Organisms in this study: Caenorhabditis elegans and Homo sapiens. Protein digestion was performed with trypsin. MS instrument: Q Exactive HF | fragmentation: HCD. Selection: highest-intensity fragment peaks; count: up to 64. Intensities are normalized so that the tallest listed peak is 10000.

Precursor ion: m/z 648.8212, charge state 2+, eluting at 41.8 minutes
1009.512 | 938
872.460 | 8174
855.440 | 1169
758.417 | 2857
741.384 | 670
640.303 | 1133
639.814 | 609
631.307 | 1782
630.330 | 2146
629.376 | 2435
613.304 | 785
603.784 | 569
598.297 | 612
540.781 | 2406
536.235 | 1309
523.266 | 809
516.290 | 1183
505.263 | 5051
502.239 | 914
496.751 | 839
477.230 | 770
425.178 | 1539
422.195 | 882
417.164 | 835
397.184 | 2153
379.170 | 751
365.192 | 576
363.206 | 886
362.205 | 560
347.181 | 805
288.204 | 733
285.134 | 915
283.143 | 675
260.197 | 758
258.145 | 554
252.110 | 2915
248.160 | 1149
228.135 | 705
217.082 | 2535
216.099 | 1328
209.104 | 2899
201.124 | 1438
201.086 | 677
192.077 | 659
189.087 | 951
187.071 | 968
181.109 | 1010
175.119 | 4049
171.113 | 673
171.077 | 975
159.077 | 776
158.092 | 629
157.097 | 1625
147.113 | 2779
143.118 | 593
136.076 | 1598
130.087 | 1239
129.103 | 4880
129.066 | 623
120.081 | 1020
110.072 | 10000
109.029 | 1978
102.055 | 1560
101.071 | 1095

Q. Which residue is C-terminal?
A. That is arginine (R).

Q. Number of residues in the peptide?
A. The peptide is 11 residues long.

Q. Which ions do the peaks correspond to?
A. 102.06 -> imm E, 110.07 -> imm H, 158.09 -> y1-NH3+, 159.08 -> int. DA-CO, 175.12 -> y1+, 181.11 -> int. AH-CO, 187.07 -> int. DA, 189.09 -> a2+, 209.10 -> int. AH, 217.08 -> b2+, 228.14 -> int. LN, 252.11 -> int. HN, 288.20 -> y2+, 397.18 -> a4+, 425.18 -> b4+, 496.75 -> y8-NH3++, 505.26 -> y8++, 516.29 -> y4+, 540.78 -> y9++, 598.30 -> y10++, 629.38 -> y5+, 639.81 -> precursor-H2O++, 640.30 -> precursor-NH3++, 741.38 -> y6-NH3+, 758.42 -> y6+, 855.44 -> y7-NH3+, 872.46 -> y7+, 1009.51 -> y8+

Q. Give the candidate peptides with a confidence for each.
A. TDAHNELNNLR (confidence 99%)

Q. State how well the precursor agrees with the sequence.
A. The calculated m/z equals 648.8182; accordingly, the error equals +4.6 ppm.

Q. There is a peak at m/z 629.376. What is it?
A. m/z: 629.376 | Ion: y5+ | Description: the last 5 residues (LNNLR), charge 1+